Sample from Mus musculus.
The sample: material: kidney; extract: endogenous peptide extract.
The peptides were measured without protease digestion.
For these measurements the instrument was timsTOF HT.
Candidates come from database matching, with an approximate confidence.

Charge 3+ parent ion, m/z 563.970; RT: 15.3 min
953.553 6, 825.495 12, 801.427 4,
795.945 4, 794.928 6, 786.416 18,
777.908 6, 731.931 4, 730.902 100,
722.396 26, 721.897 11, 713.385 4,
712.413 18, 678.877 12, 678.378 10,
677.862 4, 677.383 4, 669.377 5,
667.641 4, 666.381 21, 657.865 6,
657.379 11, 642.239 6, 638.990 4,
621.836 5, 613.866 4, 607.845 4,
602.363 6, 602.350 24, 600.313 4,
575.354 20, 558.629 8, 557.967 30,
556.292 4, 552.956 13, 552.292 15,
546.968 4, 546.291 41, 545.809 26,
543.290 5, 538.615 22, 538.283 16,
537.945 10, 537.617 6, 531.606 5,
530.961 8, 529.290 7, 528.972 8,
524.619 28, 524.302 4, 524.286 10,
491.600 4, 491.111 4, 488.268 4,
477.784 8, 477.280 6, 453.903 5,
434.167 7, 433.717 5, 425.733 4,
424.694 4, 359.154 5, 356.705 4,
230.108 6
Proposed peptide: TQEQLHQLHSRLIS
P(correct): 99%
Mods: none | Molecular formula: C72H120N24O23 | Calculated mass: 1688.8958 Da | Explained intensity: 50% | Taxon: Mus musculus | Measured neutral mass: 1688.888 Da
Annotation:
730.902 → y12^2
557.967 → precursor-18^3
545.809 → y9^2
722.396 → y12-17^2
602.350 → y10^2
666.381 → y11^2
575.354 → y5
786.416 → y13-17^2
712.413 → y6
825.495 → y7
721.897 → y12-18^2
657.379 → y11-18^2
953.553 → y8
794.928 → y13^2
477.280 → y8^2
657.865 → y11-17^2
359.154 → b3
424.694 → b7-17^2
356.705 → y6^2